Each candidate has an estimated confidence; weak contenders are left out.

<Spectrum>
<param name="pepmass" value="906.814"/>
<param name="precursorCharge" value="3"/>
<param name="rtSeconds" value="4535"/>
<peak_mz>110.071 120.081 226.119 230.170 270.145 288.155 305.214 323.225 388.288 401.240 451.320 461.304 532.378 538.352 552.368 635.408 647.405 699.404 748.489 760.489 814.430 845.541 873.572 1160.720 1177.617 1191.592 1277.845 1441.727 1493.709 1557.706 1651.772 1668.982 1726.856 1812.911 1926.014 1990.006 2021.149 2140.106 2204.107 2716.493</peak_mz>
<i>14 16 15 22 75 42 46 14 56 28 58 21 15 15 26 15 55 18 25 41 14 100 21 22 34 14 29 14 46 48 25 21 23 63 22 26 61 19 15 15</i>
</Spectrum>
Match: DDVFGYPQQFEDK[+304.2071]PPLSK[+304.2071]
Certainty: 90%
Other candidates: none found
Modifications: a TMTpro tag on K13 and a TMTpro tag on K18
Elemental formula: C113[13C]14H190N24[15N]4O37
Calculated monoisotopic mass: 2717.4198 Da
Intensity explained: 25%
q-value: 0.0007
Stretches of unproven order: D1-Q9, F10-D12, P15-L16
Assignments: y1 (451.320), y2 (538.352), y4 (748.489), y5 (845.541), y6 (1277.845), y9 (1668.982), Imm-F (120.081), whole tag (305.214)

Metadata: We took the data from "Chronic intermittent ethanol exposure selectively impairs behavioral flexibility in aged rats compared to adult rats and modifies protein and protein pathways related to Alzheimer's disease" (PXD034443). Sampled organism(s): Rattus norvegicus. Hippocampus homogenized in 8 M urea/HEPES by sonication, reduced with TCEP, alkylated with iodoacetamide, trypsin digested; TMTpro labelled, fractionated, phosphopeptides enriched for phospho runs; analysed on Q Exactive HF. Sample conditions: material: hippocampus; time: young adult (8 weeks old at start); tmt mix: ethanol gavage and water gavage rats; fraction: 21. Protein cleavage by trypsin. Instrument | Q Exactive HF.